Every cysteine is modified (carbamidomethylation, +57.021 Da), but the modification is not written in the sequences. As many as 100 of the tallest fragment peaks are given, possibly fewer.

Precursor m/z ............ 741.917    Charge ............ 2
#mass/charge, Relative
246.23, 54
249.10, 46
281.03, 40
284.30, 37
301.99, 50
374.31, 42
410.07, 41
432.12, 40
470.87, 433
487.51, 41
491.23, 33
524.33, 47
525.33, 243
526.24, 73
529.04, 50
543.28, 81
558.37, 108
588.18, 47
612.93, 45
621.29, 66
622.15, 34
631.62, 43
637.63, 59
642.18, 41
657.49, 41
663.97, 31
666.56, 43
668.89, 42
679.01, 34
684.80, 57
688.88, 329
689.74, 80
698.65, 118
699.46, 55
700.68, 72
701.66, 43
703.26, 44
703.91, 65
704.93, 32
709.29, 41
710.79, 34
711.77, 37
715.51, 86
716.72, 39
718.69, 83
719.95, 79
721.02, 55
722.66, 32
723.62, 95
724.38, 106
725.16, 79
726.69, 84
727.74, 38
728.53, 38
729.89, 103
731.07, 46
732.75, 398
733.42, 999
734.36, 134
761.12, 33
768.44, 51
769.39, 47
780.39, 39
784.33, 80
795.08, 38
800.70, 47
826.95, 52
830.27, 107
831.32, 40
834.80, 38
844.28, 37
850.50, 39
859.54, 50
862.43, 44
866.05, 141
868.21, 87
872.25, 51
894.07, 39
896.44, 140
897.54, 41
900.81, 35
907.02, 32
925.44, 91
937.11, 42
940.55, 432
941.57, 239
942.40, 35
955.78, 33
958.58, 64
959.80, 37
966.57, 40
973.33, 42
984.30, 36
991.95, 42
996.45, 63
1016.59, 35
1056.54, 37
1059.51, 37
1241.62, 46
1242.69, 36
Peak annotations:
y8^2: 470.87
y8: 940.55
parent-H2O^2: 732.75
b5-H2O: 525.33
y8 M+1: 941.57
y5: 558.37
b8: 925.44
b5: 543.28
b9: 996.45
y2: 246.23
y11: 1241.62
y3: 374.31
y6: 657.49
y11 M+1: 1242.69
Best candidate: QLGEDPWVAIKAR [almost certain, 99%]
Chemical formula: C67H107N19O19 | Monoisotopic mass: 1481.7991 Da | Explained intensity: 28% | Observed mass: 1481.819 Da | Order taken from the database: Q1-L2, G3-D5, P6-W7, A12-R13

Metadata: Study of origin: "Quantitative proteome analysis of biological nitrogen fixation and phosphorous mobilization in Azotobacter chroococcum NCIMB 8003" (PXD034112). Sample conditions: organism: Azotobacter chroococcum; strain: NCIMB 8003; material: cells. Protease used: trypsin. How were the spectra acquired? On Orbitrap Fusion, using CID. Low-resolution MS/MS; allow 0.5 m/z on fragment masses.